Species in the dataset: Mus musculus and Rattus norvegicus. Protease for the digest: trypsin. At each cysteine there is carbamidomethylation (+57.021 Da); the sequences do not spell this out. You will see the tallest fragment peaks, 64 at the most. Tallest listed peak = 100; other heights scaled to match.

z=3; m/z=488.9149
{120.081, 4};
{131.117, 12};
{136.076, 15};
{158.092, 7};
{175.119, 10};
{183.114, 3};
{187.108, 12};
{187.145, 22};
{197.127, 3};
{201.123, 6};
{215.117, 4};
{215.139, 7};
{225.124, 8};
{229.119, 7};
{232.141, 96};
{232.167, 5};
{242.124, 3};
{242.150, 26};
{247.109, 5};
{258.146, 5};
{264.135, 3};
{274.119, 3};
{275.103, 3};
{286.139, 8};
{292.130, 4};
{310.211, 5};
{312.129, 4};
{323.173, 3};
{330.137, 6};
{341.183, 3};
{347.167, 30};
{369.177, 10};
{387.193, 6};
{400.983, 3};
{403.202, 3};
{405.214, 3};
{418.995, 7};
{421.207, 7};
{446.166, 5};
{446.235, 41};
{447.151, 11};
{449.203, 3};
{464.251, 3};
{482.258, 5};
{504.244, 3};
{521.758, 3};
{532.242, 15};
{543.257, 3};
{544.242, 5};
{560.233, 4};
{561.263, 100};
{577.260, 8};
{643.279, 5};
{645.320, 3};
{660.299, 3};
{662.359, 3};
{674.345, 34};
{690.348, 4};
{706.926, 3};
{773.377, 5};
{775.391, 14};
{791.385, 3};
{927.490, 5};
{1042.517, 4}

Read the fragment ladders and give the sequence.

The precursor appears at m/z 488.9149 with charge 3+; its neutral mass is 1463.723 Da.

y ladder as read from the C-terminus, with water plus a proton (19.018) as the base:
y1 175.119: +156.101 = R
y2 232.141: +57.022 = G
y3 347.167: +115.026 = D
y4 446.235: +99.068 = V
y5 561.263: +115.028 = D
y6 674.345: +113.082 = L/I
y7 775.391: +101.046 = T
Subtracting the last y ion from MH+: 689.34 = residues left unassigned

b series, N-terminal residue first, counted from a proton (1.007):
b2 242.150: +241.143 = possibly L/I + Q
b3 405.214: +163.064 = Y
b5 577.260: +172.046 = possibly D + G
b6 690.348: +113.088 = L/I
b7 791.385: +101.037 = T

The steps fix [gap 241.143]Y[gap 172.046]LTLDVDGR, where a mass stands for residues that they leave open. Leu and Ile weigh the same, so both are written L.

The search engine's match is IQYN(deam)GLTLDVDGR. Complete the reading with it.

- IQ: calculated 241.143, observed 241.143
- N(deam)G: calculated 172.048, observed 172.046
The whole peptide comes to 1463.726 Da, against 1463.723 measured.

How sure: fairly confident, 95%
Assignments:
immonium Y	136.08
y1-NH3	158.09
y1	175.12
internal LT-CO	187.15
internal LT-H2O	197.13
internal LD-CO	201.12
y2-NH3	215.12
internal LT	215.14
b2-NH3	225.12
internal LD	229.12
y2	232.14
b2	242.15
internal QY-CO	264.14
internal N(deam)GL	286.14
internal QY	292.13
y3-NH3	330.14
y3	347.17
b3	405.21
y4	446.24
internal YN(deam)GL	449.20
y9-H2O^2	464.25
y10-H2O^2	521.76
y5-H2O	543.26
y5-NH3	544.24
b5-NH3	560.23
y5	561.26
b5	577.26
y6	674.35
b6	690.35
b7-H2O	773.38
y7	775.39
b7	791.39
y9-H2O	927.49
y10-H2O	1042.52